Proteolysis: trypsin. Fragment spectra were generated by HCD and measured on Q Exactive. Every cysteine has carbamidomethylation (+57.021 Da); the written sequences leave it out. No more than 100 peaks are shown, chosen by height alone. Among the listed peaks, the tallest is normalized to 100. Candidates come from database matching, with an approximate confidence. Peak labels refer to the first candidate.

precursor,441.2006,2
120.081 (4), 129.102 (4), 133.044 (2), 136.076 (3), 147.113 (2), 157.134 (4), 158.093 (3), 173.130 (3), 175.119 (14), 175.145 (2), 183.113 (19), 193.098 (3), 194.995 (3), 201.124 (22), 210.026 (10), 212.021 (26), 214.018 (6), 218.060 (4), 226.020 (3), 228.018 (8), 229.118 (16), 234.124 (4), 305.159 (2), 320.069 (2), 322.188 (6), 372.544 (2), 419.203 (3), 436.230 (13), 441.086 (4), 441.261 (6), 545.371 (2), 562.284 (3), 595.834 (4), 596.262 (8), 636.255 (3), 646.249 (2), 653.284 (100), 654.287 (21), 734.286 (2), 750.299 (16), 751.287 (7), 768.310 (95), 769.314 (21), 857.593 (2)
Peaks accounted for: 120.08 = immonium F; 133.04 = immonium C(cam); 158.09 = y1-17; 175.12 = y1; 201.12 = a2; 218.06 = int. GC; 229.12 = b2; 305.16 = y2-17; 322.19 = y2; 419.20 = y3-17; 436.23 = y3; 596.26 = y4; 636.26 = y5-17; 653.28 = y5; 654.29 = y5 iso1; 750.30 = y6-18; 751.29 = y6-17; 768.31 = y6; 769.31 = y6 iso1
Peptide candidates:
  LDGCNFR [0.99]
Precursor mass error: +0.6 ppm; Intensity explained: 73%; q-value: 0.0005